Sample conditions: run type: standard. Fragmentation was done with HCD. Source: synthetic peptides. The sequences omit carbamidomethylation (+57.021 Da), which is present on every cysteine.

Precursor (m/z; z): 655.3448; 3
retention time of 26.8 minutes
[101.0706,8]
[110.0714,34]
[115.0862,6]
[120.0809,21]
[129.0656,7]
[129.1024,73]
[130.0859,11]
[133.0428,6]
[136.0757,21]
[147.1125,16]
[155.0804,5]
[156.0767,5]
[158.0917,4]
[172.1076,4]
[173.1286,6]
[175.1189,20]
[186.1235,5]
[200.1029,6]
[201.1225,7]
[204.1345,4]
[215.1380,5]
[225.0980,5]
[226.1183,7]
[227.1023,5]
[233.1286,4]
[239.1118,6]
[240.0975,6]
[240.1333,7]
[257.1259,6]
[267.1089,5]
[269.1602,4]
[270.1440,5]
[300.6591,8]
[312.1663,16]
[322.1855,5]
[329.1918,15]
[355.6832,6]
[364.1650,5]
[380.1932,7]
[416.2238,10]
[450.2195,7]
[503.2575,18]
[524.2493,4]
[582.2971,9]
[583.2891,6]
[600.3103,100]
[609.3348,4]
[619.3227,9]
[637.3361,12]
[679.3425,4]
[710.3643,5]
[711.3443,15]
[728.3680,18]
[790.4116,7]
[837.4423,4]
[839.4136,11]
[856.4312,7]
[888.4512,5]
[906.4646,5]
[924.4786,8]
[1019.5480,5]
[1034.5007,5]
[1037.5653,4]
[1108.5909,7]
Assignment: EKEHILSSLAQQPSSPGR
Reliability: 99%
Theoretical neutral mass: 1963.0123 Da; Error: +0.1 ppm; Order taken from the database: E1-H4, L6-S7, P16-G17
Assignments: 175.1189 = y1 | 329.1918 = y3 | 416.2238 = y4 | 503.2575 = y5 | 600.3103 = y6 | 300.6591 = y6++ | 728.3680 = y7 | 856.4312 = y8 | 524.2493 = b4 | 637.3361 = b5 | 837.4423 = b7 | 924.4786 = b8 | 1037.5653 = b9 | 1108.5909 = b10 | 158.0917 = y1-NH3 | 312.1663 = y3-NH3 | 200.1029 = y4-NH3++ | 582.2971 = y6-H2O | 583.2891 = y6-NH3 | 710.3643 = y7-H2O | 711.3443 = y7-NH3 | 355.6832 = y7-H2O++ | 839.4136 = y8-NH3 | 240.1333 = b2-H2O | 619.3227 = b5-H2O | 906.4646 = b8-H2O | 1019.5480 = b9-H2O | 609.3348 = a5 | 155.0804 = internal-PG | 173.1286 = internal-LS-CO | 201.1225 = internal-LS | 226.1183 = internal-QP | 239.1118 = internal-EH-CO | 257.1259 = internal-QQ | 267.1089 = internal-EH | 380.1932 = internal-EHI | 101.0706 = imm(Q) | 110.0714 = imm(H)